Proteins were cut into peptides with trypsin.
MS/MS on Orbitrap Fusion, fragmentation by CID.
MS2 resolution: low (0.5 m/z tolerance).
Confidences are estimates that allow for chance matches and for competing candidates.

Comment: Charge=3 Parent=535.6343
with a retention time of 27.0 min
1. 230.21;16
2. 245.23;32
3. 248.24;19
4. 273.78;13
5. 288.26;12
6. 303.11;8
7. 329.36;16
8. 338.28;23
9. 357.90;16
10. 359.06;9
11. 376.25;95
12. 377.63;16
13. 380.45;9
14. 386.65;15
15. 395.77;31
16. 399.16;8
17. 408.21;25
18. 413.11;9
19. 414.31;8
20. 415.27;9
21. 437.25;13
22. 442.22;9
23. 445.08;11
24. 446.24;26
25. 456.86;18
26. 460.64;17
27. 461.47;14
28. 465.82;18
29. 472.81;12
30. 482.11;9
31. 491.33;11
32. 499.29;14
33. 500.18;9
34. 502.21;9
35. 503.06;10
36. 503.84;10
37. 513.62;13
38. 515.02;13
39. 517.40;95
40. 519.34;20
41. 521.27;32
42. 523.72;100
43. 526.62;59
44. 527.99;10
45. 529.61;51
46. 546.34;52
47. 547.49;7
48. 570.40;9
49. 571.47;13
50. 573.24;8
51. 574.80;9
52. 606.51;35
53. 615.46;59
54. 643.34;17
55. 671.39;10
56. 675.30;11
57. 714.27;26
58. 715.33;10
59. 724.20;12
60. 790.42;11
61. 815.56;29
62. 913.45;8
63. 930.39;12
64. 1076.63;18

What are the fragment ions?
  376.25 y1
  615.46 b9++
  546.34 y2
  529.61 p-H2O+++
  606.51 b9-H2O++
  521.27 b8-H2O++
  395.77 y4++
  815.56 b6
  446.24 y5++
  408.21 b6++
  338.28 y3++
  456.86 b7-H2O++
  465.82 b7++
  643.34 b4
  357.90 b5++
  273.78 y2++
  930.39 b7
  675.30 y3
  790.42 y4
  574.80 y8++
  399.16 b6-H2O++
  547.49 y2 isotope

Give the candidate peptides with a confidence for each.
[TMT6plex]-VEGQATDEK[Acetyl]K[TMT6plex]
Confidence: near certain

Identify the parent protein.
SWI/SNF complex subunit SMARCC2 (SMARCC2, Q8TAQ2), residues 761 to 770.